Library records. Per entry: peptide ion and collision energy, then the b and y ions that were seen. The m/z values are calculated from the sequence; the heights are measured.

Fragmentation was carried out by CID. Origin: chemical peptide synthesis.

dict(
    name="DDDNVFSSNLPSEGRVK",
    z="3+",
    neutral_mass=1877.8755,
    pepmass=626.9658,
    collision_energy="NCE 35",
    mzs=[231.061,346.088,386.719,443.261,459.304,460.131,500.283,543.799,559.199,587.315,588.346,660.849,675.378,706.268,710.383,767.405,772.431,793.300,817.358,824.918,866.892,880.332,882.432,885.515,1107.459],
    intensities=[500,300,500,600,200,600,300,800,3000,3000,900,9999,200,400,2400,1800,300,300,400,3501,200,100,300,200,200],
    ion=["b2","b3","y7^2+","y8^2+","y4","b4","y9^2+","y10^2+","b5","y11^2+","y5","y12^2+","y6","b6","y13^2+","y14^2+","y7","b7","b15^2+","y15^2+","b16^2+","b8","y16^2+","y8","b10"]
)

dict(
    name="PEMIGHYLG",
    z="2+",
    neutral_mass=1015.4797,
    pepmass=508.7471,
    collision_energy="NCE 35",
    mzs=[189.123,227.103,333.157,352.187,358.143,395.699,414.689,460.221,471.227,489.246,528.249,546.267,659.351,665.308,790.392,828.371,919.434],
    intensities=[300,1600,1200,500,1300,200,7001,200,9999,1100,200,1400,1500,3701,3100,1999,600],
    ion=["y2","b2","b6^2+","y3","b3","y7^2+","b7^2+","y8^2+","b4","y4","b5","y5","y6","b6","y7","b7","y8"]
)

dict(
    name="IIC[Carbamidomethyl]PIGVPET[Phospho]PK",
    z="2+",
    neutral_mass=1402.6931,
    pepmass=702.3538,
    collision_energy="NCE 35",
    mzs=[227.175,244.166,387.206,484.259,509.254,554.222,589.270,597.343,645.812,651.275,654.364,750.343,753.433,807.365,920.449,1017.502,1160.542,1177.532],
    intensities=[300,100,2500,200,300,200,9999,600,600,3999,1700,400,2500,1000,200,5400,200,700],
    ion=["b2","y2","b3","b4","y9^2+","y4","y10^2+","b5","y11^2+","y5","b6","y6","b7","y7","y8","y9","b10","y10"]
)

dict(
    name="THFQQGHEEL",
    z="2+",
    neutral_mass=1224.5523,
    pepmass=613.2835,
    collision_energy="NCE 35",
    mzs=[239.114,386.182,390.187,418.694,483.215,514.241,527.246,547.736,562.760,584.267,642.299,699.321,712.326,836.380,840.385,965.422,987.453],
    intensities=[2600,1500,200,700,2600,700,500,9999,1300,1000,800,400,600,1300,700,700,4399],
    ion=["b2","b3","y3","b7^2+","b8^2+","b4","y4","b9^2+","y9^2+","y5","b5","b6","y6","b7","y7","b8","y8"]
)

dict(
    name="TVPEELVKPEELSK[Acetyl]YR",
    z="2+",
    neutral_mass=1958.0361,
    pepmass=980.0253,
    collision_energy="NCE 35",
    mzs=[595.320,596.322,669.345,702.398,708.404,766.920,768.414,831.441,837.446,879.967,892.969,896.509,929.501,966.489,1063.542,1191.637,1251.647,1290.705,1403.789,1532.832,1758.927],
    intensities=[200,100,400,200,400,700,400,100,200,9999,100,100,100,200,7997,3701,100,1300,500,100,200],
    ion=["y4","y9^2+","b6","y11^2+","y5","y12^2+","b7","y13^2+","y6","y14^2+","b15^2+","b8","y15^2+","y7","y8","y9","b11","y10","y11","y12","y14"]
)

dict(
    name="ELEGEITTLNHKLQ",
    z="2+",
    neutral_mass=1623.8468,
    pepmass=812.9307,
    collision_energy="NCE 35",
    mzs=[243.134,260.160,372.177,388.255,427.248,429.198,477.772,525.314,534.314,558.241,598.835,619.307,627.346,639.357,671.325,683.354,691.867,739.896,748.409,752.441,772.372,853.489,873.420,954.537,986.504,1067.621,1100.547,1196.663,1237.606,1253.685,1365.701,1382.727,1478.785],
    intensities=[300,600,300,1500,300,500,200,1700,500,1200,400,1400,4099,3401,1200,2400,3100,9999,1800,2099,900,3100,500,7597,600,3601,300,500,1500,1400,1600,500,400],
    ion=["b2","y2","b3","y3","y7^2+","b4","y8^2+","y4","y9^2+","b5","y10^2+","b11^2+","y11^2+","y5","b6","b12^2+","y12^2+","b13^2+","y13^2+","y6","b7","y7","b8","y8","b9","y9","b10","y10","b11","y11","b12","y12","b13"]
)

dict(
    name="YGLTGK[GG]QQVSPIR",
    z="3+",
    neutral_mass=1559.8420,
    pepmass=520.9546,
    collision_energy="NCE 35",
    mzs=[175.119,193.132,221.092,236.648,286.182,288.203,334.176,350.211,367.695,385.256,414.240,431.725,435.224,472.288,492.245,495.754,535.309,545.288,563.820,571.356,588.804,614.344,637.330,670.886,693.872,699.415,734.383,827.473,862.442,990.500],
    intensities=[1000,200,900,200,500,400,1200,1100,600,3200,2500,1899,2099,9999,2700,8598,1200,2700,3899,5000,1300,5000,1300,2900,700,4199,1100,500,700,100],
    ion=["y1","y3^2+","b2","y4^2+","y5^2+","y2","b3","y6^2+","b6^2+","y3","y7^2+","b7^2+","b4","y4","b5","b8^2+","y8^2+","b9^2+","y9^2+","y5","b10^2+","y10^2+","b11^2+","y11^2+","b12^2+","y6","b6","y7","b7","b8"]
)

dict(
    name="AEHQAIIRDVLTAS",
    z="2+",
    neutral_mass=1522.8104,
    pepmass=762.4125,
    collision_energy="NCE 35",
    mzs=[278.135,338.146,391.219,466.204,517.773,537.242,567.307,623.849,650.326,662.373,674.373,709.891,726.894,874.499,919.511,987.583,1034.538,1058.620,1133.606,1186.679,1246.690],
    intensities=[141,423,423,563,2113,986,5209,5351,1409,2676,7465,9999,141,1691,563,1127,845,1409,2394,704,2253],
    ion=["y3","b3","y4","b4","b9^2+","b5","b10^2+","b11^2+","b6","y12^2+","b12^2+","b13^2+","y13^2+","y8","b8","y9","b9","y10","b10","y11","b11"]
)